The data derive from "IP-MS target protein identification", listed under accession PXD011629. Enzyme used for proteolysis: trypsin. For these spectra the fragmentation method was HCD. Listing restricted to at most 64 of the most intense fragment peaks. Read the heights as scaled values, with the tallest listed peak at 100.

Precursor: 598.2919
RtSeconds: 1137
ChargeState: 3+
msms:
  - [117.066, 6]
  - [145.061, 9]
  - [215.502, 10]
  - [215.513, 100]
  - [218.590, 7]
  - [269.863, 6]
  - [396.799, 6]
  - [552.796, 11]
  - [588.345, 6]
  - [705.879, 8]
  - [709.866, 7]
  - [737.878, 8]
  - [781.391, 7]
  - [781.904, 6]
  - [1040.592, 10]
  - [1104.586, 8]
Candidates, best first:
- SGSSGGQQPSGM(ox)KEGVKR (confidence 90%)
PTMs: oxidation on M12
Chemical formula: C70H121N25O28S
Share of listed intensity explained: 34%
Bond coverage: 5 of 17
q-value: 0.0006
Measured neutral mass: 1791.854 Da
Stretches of unproven order: S1-G2, G5-Q8, P9-K13, E14-R18
Identified fragments: 117.066 (a2+), 145.061 (b2+), 552.796 (y10++), 588.345 (y5+), 705.879 (y14-CH4SO++), 737.878 (y14++), 781.391 (y15++), 1040.592 (y10-CH4SO+), 1104.586 (y10+)